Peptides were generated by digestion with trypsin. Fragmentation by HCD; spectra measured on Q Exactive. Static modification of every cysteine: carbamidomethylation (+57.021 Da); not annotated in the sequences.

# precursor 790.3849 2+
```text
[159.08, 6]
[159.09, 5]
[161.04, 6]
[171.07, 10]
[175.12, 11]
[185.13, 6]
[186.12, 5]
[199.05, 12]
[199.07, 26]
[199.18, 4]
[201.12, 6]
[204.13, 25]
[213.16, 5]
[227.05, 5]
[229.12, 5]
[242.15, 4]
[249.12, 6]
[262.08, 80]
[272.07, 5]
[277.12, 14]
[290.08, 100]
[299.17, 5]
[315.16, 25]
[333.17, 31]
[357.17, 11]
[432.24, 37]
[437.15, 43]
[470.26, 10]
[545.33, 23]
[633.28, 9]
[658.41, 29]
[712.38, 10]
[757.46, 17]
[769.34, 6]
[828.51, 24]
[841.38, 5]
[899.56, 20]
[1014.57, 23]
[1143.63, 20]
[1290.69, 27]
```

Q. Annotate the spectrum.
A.
186.12 → y2-H2O
201.12 → VE-CO internal
204.13 → y2
213.16 → VL internal
229.12 → VE internal
242.15 → AAV internal
249.12 → EF-CO internal
262.08 → a2
272.07 → b2-H2O
277.12 → EF internal
290.08 → b2
315.16 → y3-H2O
333.17 → y3
357.17 → DAAV internal
432.24 → y4
437.15 → b3
545.33 → y5
658.41 → y6
757.46 → y7
828.51 → y8
899.56 → y9
1014.57 → y10
1143.63 → y11
1290.69 → y12

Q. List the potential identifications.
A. {"CEFEDAAVLLVEGK": 0.99}

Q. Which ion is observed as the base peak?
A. m/z 290.08 is labelled b2, which refers to the first 2 residues (CE), charge 1+.